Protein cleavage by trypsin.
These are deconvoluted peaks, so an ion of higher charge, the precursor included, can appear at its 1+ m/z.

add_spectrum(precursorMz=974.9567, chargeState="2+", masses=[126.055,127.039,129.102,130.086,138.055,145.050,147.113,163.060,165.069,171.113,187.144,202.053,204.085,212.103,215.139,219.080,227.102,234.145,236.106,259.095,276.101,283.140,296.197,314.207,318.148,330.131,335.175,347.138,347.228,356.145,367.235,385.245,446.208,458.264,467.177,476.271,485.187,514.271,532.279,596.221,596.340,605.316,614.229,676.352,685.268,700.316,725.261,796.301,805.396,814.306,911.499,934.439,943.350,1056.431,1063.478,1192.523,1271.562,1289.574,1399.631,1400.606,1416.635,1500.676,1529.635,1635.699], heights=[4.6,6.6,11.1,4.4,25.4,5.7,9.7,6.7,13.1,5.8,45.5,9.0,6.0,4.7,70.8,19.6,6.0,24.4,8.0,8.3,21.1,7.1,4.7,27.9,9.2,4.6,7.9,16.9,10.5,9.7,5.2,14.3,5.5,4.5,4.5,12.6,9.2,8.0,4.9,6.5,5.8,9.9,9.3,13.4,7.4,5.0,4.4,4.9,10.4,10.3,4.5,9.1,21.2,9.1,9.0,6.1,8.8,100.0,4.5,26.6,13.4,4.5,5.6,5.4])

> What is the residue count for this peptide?
Residue count: 17.

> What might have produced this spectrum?
TLVAM(ox)QPEEEEAEEISK
Probability: 99%
Next best: none found

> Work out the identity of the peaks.
y(1)	147.113
y(2)	234.145
y(3)	347.228
y(4)	476.271
y(5)	605.316
y(6)	676.352
y(7)	805.396
y(8)	934.439
y(9)	1063.478
y(10)	1192.523
y(11)	1289.574
y(14)	1635.699
b(2)	215.139
b(3)	314.207
b(4)	385.245
b(5)	532.279
y(1)-H2O	129.102
y(1)-NH3	130.086
y(4)-H2O	458.264
y(11)-H2O	1271.562
y(12)-H2O	1399.631
y(12)-NH3	1400.606
y(12)-H2O(2+)	700.316
y(13)-CH4SO	1500.676
b(3)-H2O	296.197
b(4)-H2O	367.235
b(5)-H2O	514.271
b(6)-CH4SO	596.340
a(2)	187.144
internal VA	171.113
internal AM(ox)	219.080
internal PE	227.102
internal EE	259.095
internal M(ox)Q	276.101
internal VAM(ox)	318.148
internal EEA	330.131
internal AM(ox)Q	347.138
internal PEE	356.145
internal VAM(ox)Q	446.208
internal PEEE	485.187
internal PEEEE	614.229
internal PEEEEA	685.268

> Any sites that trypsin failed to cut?
No, none.